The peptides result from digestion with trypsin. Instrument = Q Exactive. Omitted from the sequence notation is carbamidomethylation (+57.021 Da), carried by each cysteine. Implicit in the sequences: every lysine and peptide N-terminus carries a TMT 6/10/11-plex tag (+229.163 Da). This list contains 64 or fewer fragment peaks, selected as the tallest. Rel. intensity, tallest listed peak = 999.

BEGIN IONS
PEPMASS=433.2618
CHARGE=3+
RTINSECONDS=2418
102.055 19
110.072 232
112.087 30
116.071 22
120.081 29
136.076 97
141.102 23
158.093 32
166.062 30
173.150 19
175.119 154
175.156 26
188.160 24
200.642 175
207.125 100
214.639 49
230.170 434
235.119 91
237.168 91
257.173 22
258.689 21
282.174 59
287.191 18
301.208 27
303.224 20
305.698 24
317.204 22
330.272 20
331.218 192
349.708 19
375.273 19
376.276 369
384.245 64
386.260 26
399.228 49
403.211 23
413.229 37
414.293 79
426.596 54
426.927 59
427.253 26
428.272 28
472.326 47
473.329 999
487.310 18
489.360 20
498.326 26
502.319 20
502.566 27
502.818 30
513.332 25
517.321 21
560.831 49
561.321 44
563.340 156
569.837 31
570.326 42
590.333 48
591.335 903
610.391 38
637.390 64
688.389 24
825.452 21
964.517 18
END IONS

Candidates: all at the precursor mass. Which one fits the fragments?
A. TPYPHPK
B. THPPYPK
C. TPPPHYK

Candidate A. Number of matched b and y ions: 11 for A, 6 for B and 3 for C.

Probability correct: 0.98
Identified fragments:
  110.072 Imm-H
  136.076 Imm-Y
  207.125 int(PH-CO)
  230.170 tag ion
  235.119 int(PH)
  237.168 y2²⁺
  303.224 a1
  305.698 y3²⁺
  331.218 b1
  376.276 y1
  413.229 b5²⁺
  427.253 parent-H2O³⁺
  428.272 b2
  473.329 y2
  563.340 a3
  591.335 b3
  610.391 y3
  688.389 b4
  825.452 b5